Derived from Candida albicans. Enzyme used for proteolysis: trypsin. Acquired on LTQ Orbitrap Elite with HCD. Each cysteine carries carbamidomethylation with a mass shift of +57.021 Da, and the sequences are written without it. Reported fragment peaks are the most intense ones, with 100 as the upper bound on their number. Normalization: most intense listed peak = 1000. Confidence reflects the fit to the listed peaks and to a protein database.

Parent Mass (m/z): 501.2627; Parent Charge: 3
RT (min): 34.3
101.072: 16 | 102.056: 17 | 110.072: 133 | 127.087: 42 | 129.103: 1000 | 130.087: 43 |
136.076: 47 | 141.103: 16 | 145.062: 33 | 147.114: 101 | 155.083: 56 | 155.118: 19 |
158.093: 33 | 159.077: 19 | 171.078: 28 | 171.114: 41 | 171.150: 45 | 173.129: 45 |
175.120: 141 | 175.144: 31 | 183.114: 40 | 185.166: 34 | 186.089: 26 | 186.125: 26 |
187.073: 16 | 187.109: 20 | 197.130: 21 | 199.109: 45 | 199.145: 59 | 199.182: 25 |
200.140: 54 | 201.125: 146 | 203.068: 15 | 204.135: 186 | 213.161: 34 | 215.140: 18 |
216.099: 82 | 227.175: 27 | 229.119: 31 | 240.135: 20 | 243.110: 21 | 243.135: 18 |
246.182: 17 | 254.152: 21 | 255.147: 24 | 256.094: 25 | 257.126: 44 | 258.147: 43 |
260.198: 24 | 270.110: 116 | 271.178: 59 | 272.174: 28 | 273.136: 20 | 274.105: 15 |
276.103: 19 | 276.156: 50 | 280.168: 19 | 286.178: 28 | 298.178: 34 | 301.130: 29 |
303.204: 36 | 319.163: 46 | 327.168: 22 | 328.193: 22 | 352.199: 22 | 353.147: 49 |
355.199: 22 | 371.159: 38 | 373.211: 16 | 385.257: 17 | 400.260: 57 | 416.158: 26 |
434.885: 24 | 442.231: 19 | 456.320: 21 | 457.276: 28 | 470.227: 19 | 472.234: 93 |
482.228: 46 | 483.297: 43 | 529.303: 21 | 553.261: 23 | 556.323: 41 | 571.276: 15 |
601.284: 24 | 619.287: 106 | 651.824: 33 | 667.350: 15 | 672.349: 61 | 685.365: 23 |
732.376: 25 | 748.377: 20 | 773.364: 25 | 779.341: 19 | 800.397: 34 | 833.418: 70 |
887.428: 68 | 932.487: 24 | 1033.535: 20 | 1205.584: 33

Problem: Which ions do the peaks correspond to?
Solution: 147.114 (y1 +K) | 204.135 (y2 +G) | 319.163 (y3 +D) | 482.228 (y4 +Y) | 619.287 (y5 +H) | 732.376 (y6 +I) | 833.418 (y7 +T) | 932.487 (y8 +V) | 1033.535 (y9 +T) | 1205.584 (y11 +GD) | 651.824 (y12++ +P) | 434.885 (y12+++) | 200.140 (b2 +AK) | 129.103 (y1-H2O) | 130.087 (y1-NH3) | 186.125 (y2-H2O) | 187.109 (y2-NH3) | 183.114 (b2-NH3) | 280.168 (b3-NH3) | 553.261 (b6-NH3) | 256.094 (int GDT-H2O) | 270.110 (int PGD) | 274.105 (int GDT) | 352.199 (int TIH) | 371.159 (int PGDT) | 416.158 (int HYD) | 470.227 (int PGDTV) | 571.276 (int PGDTVT) | 110.072 (imm(H)) | 136.076 (imm(Y))

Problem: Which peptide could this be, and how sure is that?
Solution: AKPGDTVTIHYDGK
Reliability: very strong